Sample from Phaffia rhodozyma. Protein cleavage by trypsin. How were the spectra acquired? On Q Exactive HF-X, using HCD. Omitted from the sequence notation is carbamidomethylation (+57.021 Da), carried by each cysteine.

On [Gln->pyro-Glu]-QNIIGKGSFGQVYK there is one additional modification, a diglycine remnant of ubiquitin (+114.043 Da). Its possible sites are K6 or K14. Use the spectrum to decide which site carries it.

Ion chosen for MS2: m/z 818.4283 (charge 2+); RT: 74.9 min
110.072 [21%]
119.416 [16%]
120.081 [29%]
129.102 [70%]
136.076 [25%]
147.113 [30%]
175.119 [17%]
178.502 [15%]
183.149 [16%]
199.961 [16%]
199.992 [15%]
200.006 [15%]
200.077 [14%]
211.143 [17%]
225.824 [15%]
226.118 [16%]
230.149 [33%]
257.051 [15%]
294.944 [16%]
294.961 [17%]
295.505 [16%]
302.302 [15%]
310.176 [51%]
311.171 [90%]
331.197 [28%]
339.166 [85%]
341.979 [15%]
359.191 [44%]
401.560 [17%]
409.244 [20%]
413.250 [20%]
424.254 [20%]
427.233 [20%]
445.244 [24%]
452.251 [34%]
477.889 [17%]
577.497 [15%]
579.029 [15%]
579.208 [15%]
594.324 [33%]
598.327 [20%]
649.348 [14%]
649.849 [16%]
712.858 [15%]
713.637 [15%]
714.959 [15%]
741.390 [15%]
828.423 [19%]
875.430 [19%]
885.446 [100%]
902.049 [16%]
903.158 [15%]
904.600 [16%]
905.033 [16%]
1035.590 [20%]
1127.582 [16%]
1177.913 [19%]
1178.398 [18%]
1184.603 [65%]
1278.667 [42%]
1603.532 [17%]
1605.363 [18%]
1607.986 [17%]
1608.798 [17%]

K6, not K14, is consistent with y2 at 310.176, y5 at 594.324 and y8 at 885.446. The answer is K6, corresponding to [Gln->pyro-Glu]-QNIIGK[GG]GSFGQVYK.

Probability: 0.99
Peak assignments:
  147.113 y1
  310.176 y2
  409.244 y3
  594.324 y5
  741.390 y6
  828.423 y7
  885.446 y8
  1127.582 y9
  1184.603 y10
  649.348 y11^2+
  339.166 b3
  452.251 b4
  129.102 y1-18
  311.171 a3
  424.254 a4
  413.250 internal-IGK[GG]
  120.081 F immonium
  136.076 Y immonium
  649.849 y11^2+ M+1